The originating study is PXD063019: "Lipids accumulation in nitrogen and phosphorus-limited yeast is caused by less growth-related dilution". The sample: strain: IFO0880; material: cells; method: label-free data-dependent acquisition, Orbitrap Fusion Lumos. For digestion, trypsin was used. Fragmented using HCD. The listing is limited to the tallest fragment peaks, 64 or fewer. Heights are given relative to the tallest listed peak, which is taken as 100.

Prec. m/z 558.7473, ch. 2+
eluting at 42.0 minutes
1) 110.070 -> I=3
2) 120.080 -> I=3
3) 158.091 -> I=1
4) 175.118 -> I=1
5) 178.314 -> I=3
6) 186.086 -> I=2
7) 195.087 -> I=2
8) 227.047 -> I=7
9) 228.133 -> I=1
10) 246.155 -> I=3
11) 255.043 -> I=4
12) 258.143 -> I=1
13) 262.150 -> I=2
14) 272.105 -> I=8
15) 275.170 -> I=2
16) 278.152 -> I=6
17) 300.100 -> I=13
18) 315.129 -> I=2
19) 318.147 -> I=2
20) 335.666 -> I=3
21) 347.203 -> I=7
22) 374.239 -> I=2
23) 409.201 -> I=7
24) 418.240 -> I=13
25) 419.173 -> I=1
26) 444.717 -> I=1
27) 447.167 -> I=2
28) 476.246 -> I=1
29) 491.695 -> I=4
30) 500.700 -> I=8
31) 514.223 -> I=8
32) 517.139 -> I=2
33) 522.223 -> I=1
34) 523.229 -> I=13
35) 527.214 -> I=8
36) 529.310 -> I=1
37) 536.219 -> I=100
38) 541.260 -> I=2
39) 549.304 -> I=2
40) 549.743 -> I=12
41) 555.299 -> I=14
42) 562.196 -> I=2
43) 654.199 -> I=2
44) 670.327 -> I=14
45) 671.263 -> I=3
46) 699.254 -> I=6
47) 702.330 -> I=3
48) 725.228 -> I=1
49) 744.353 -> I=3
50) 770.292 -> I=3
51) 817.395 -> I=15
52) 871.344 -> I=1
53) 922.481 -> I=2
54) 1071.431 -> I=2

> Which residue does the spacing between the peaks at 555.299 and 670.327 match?
With a residue mass of 115.027, aspartate (D) matches the gap of 115.028.

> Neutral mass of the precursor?
Neutral mass = 2 × (m/z − 1.00728) = 1115.480 Da.

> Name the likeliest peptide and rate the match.
* C(nem)AFDHATRA, 99%

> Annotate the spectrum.
817.395: y7, 670.327: y6, 555.299: y5, 300.100: b2, 418.240: y4, 549.743: p-H2O^2, 272.105: a2, 514.223: b8^2, 409.201: y7^2, 347.203: y3, 278.152: y5^2, 699.254: b5, 335.666: y6^2, 120.080: immonium F, 110.070: immonium H, 671.263: a5, 246.155: y2, 770.292: b6, 562.196: b4, 447.167: b3, 444.717: y8^2, 419.173: a3, 871.344: b7

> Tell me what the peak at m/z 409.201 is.
m/z 409.201 = y7^2; the last 7 residues (FDHATRA), charge 2+.

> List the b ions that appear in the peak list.
b2, b3, b4, b5, b6, b7 and b8.

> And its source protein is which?
Complex III subunit 7 (AAT19DRAFT_15681, A0A2T0A7X4, Rhodotorula toruloides), residues 115 to 123.